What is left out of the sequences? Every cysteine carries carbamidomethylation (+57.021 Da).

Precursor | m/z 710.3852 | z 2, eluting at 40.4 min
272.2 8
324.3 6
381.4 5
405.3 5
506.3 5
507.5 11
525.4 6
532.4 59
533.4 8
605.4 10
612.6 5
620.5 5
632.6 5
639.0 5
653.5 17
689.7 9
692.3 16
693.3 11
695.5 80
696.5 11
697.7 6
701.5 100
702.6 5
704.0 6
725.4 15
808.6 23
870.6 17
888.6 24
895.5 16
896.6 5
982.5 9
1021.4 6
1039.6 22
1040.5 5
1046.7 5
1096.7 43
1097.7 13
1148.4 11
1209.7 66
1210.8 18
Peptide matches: {"PILGGSSIYPYPR": "99%"}
Mods: none
Chemical formula: C67H102N16O18
Calculated monoisotopic mass: 1418.7558 Da
Precursor error: +0.0 ppm
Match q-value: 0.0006
Measured neutral mass: 1418.756 Da
Fragment assignments:
m/z 272.2: y2+
m/z 532.4: y4+
m/z 695.5: y5+
m/z 808.6: y6+
m/z 895.5: y7+
m/z 982.5: y8+
m/z 1039.6: y9+
m/z 1096.7: y10+
m/z 1209.7: y11+
m/z 605.4: y11++
m/z 324.3: b3+
m/z 381.4: b4+
m/z 525.4: b6+
m/z 612.6: b7+
m/z 725.4: b8+
m/z 888.6: b9+
m/z 870.6: b9-H2O+
m/z 701.5: parent-H2O++
m/z 533.4: y4+ isotope
m/z 696.5: y5+ isotope
m/z 896.6: y7+ isotope
m/z 1040.5: y9+ isotope
m/z 1097.7: y10+ isotope
m/z 1210.8: y11+ isotope

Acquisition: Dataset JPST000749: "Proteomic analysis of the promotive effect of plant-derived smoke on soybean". Digestion of the proteins employed trypsin. Recorded on LTQ Orbitrap. Fragment tolerance: 0.5 m/z.